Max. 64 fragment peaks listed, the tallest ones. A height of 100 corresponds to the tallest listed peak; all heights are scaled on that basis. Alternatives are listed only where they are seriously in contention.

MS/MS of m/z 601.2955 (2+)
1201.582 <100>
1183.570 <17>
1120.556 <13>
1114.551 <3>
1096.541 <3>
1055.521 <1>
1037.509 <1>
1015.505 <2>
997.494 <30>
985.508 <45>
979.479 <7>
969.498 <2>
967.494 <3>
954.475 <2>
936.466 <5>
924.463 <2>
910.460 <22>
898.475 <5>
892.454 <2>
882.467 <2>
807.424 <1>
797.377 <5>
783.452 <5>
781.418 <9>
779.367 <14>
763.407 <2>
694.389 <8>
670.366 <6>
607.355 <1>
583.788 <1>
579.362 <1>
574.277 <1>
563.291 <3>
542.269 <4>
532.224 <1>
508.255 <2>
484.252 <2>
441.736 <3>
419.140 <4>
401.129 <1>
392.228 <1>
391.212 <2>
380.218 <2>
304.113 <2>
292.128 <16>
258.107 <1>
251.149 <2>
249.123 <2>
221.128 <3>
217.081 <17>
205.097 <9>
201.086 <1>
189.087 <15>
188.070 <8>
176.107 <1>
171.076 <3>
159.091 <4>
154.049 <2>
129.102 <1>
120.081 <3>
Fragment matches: 205.097: y1 +W; 292.128: y2 +S; 542.269: y4 +HL; 670.366: y5 +K; 783.452: y6 +L; 392.228: y6++; 898.475: y7 +D; 985.508: y8 +S; 1114.551: y9 +E; 217.081: b2 +SE; 304.113: b3 +S; 419.140: b4 +D; 532.224: b5 +L; 797.377: b7 +KH; 910.460: b8 +L; 997.494: b9 +S; 967.494: y8-H2O; 484.252: y8-H2O++; 1096.541: y9-H2O; 401.129: b4-H2O; 779.367: b7-H2O; 892.454: b8-H2O; 979.479: b9-H2O; 189.087: a2; 882.467: a8; 969.498: a9; 1201.582: p; 251.149: int(HL); 159.091: imm(W)
Rank 1: SESDLKHLSW
Confidence: very strong, 99%
Mods: none | Calculated monoisotopic mass: 1200.5775 Da | Share of listed intensity explained: 76% | Cleavages seen: 9 of 9 | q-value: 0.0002 | Order taken from the database: none

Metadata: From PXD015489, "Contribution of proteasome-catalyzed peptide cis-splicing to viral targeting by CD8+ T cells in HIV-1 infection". Origin (species): Homo sapiens. Sample conditions: strain: C8166; material: T cell line cells; treatment: HIV-1 IIIB infection; extract: HLA class I-bound peptides (W6/32 immunoprecipitation). Keep in mind that nobody digested this sample with a protease before measuring it. Run on Orbitrap Fusion Lumos.